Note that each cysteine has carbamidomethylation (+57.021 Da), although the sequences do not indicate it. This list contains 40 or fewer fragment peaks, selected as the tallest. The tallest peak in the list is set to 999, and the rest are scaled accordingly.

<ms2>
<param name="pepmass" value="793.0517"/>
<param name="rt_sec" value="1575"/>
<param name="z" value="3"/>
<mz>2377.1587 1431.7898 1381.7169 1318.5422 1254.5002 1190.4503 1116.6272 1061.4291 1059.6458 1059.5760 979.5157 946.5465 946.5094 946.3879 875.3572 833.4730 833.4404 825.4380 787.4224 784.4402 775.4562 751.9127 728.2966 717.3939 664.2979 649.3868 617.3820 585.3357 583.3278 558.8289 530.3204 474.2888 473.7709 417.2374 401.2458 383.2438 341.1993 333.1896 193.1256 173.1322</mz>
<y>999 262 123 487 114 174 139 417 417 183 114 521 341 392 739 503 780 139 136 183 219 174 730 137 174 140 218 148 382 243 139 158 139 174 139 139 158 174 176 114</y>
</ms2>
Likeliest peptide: RFVTLTDILGAEDAFGDM[Oxidation]DFK, high, 99%
Chemical formula: C106H161N25O35S
Mass error: +1.1 ppm
Share of listed intensity explained: 67%
Explained peaks:
b3-H2O(2+): 193.1256
b7(2+): 417.2374
b8(2+): 473.7709
b9(2+): 530.3204
b10(2+): 558.8289
b11-H2O(2+): 585.3357
b5: 617.3820
y6-CH4SO: 664.2979
y6: 728.2966
b14(2+): 751.9127
b15(2+): 825.4380
b7: 833.4404
y7: 875.3572
y8: 946.3879
b8: 946.5465
b9: 1059.6458
y9: 1061.4291
b10: 1116.6272
y10: 1190.4503
y12: 1318.5422
p: 2377.1587

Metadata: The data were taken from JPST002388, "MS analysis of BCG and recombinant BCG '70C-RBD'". The study checks expression of a recombinant fusion protein (MPB70 C-terminal region with the SARS-CoV-2 spike receptor-binding domain) in Mycobacterium bovis BCG. Culture filtrate and cell lysate of parental BCG and recombinant BCG 70C-RBD were separated by SDS-PAGE, and bands near 40 and 60 kDa were analysed by LC-MS/MS. Experimental condition: organism: Mycobacterium bovis BCG; medium: Sauton medium; extract: SDS-PAGE gel band, in-gel trypsin digest. The peptides come from proteins digested with trypsin. The instrument used was TripleTOF 5600.